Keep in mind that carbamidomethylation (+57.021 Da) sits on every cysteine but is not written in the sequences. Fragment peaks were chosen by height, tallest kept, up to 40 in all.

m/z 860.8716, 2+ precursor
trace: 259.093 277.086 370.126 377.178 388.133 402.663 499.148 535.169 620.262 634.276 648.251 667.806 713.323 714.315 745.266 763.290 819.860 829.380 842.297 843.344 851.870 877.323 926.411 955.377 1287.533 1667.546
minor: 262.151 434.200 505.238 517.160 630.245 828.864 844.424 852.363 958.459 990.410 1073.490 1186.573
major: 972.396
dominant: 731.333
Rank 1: EEEM[Oxidation]LDNLPEAGDSR, probability 99%
Formula: C68H109N19O31S
Monoisotopic mass: 1719.7258 Da
Precursor error: +1.7 ppm
Share of listed intensity explained: 91%
Bond coverage: 12 of 14
From protein: Ubiquitin-conjugating enzyme E2 T (UBE2T, Q9NPD8)
Protein positions: 159-173
Taxon: Homo sapiens
Measured neutral mass: 1719.729 Da
Residues whose order the peaks leave open: S14-R15
Identified fragments: 731.333 is y7, 972.396 is b8-H2O, 990.410 is b8, 1073.490 is y10, 434.200 is y4, 517.160 is b4-H2O, 262.151 is y2, 505.238 is y5, 958.459 is y9, 844.424 is y8, 1186.573 is y11, 852.363 is precursor-NH3++, 630.245 is b5-H2O, 851.870 is precursor-H2O++, 713.323 is y7-H2O, 763.290 is b6, 648.251 is b5, 714.315 is y7-NH3, 370.126 is b3-H2O, 535.169 is b4, 1287.533 is b11, 620.262 is a5, 877.323 is b7, 745.266 is b6-H2O, 926.411 is b8-CH4SO, 388.133 is b3, 634.276 is y6, 277.086 is int. EM[Oxidation], 377.178 is y3, 259.093 is b2

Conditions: Sample from Homo sapiens. Precursors were fragmented using HCD.